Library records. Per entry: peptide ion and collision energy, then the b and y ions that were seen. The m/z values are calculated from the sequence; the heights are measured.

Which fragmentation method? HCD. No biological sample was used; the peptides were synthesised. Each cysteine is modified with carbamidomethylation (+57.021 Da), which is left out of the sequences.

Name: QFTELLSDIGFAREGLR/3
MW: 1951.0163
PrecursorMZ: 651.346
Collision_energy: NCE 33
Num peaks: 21
175.12 9 y1
276.13 8 b2
345.22 6 y3
351.21 1 y6++
377.18 3 b3
424.74 1 y7++
453.25 6 y8++
474.27 2 y4
506.22 1 b4
509.79 75 y9++
567.31 12 y10++
610.82 68 y11++
667.36 100 y12++
723.91 70 y13++
788.43 35 y14++
838.95 94 y15++
889.46 5 b16++
912.49 12 y16++
1018.58 1 y9
1220.64 1 y11
1333.72 1 y12

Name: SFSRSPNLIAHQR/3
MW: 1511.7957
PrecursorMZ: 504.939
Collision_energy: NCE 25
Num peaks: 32
175.12 3 y1
220.62 7 y3++
235.11 6 b2
256.14 11 y4++
283.14 1 b5++
303.18 6 y2
312.68 13 y5++
322.14 1 b3
331.67 1 b6++
369.22 4 y6++
388.69 10 b7++
440.24 25 y3
445.23 30 b8++
474.77 2 y8++
478.24 1 b4
501.77 6 b9++
511.27 100 y4
518.29 1 y9++
537.29 2 b10++
565.27 2 b5
596.34 1 y10++
605.82 3 b11++
624.36 30 y5
639.85 40 y11++
669.85 1 b12++
713.39 4 y12++
737.44 4 y6
776.37 27 b7
851.48 2 y7
889.45 37 b8
1002.54 4 b9
1073.57 3 b10

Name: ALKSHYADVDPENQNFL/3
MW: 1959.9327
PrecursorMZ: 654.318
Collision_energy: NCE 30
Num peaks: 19
132.10 49 y1
185.13 13 b2
269.16 6 b5++
279.17 48 y2
443.72 30 b8++
493.26 14 b9++
537.31 10 b5
550.77 100 b10++
599.30 29 b11++
663.82 52 b12++
700.38 18 b6
720.84 21 b13++
771.41 10 b7
784.87 32 b14++
841.89 21 b15++
886.44 15 b8
915.43 10 b16++
985.51 15 b9
1100.54 78 b10

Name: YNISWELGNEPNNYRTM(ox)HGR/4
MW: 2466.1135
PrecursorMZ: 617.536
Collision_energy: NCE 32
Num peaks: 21
175.12 3 y1
232.14 1 y2
278.11 38 b2
387.20 3 y6++
391.20 9 b3
421.20 17 y10+++
464.21 2 y11+++
468.73 3 y7++
478.23 4 b4
516.23 4 y4
525.75 4 y8++
582.77 11 y9++
631.30 100 y10++
664.31 8 b5
695.82 12 y11++
752.84 16 y12++
781.35 40 y13++
793.35 8 b6
837.89 14 y14++
902.41 6 y15++
963.46 2 b8

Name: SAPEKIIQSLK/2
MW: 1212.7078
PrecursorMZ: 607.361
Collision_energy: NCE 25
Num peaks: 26
147.11 3 y1
159.08 3 b2
256.13 1 b3
257.14 1 b5++
260.20 1 y2
347.23 2 y3
385.17 1 b4
415.28 1 y7++
434.25 1 b8++
475.29 1 y4
477.77 1 b9++
479.80 1 y8++
513.27 1 b5
528.33 100 y9++
534.31 1 b10++
563.85 3 y10++
588.37 3 y5
626.35 1 b6
701.46 4 y6
739.43 1 b7
829.55 3 y7
867.49 1 b8
954.53 1 b9
958.59 1 y8
1055.65 4 y9
1067.61 1 b10

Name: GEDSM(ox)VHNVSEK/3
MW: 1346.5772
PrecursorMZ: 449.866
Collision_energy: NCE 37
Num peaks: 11
147.11 100 y1
187.07 62 b2
276.16 18 y2
357.18 25 y6++
363.19 48 y3
406.72 32 y7++
462.26 16 y4
523.75 20 y9++
576.30 61 y5
713.36 63 y6
812.43 23 y7

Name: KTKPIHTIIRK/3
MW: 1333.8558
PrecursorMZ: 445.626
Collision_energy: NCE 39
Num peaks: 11
147.11 6 y1
230.15 17 b2
384.25 49 y6++
416.30 15 y3
489.32 22 y8++
529.38 33 y4
553.36 8 y9++
630.43 100 y5
767.49 60 y6
880.57 16 y7
977.63 64 y8

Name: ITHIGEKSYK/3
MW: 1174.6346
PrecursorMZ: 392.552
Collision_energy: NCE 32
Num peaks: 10
147.11 95 y1
215.14 11 b2
310.18 30 y2
352.20 54 b3
397.21 53 y3
481.26 48 y8++
525.30 11 y4
531.78 37 y9++
711.37 100 y6
824.45 66 y7

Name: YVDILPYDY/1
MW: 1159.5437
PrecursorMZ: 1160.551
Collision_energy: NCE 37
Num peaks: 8
182.08 4 y1
263.14 32 b2
297.11 8 y2
378.17 100 b3
460.17 4 y3
491.25 3 b4
557.22 6 y4
670.31 1 y5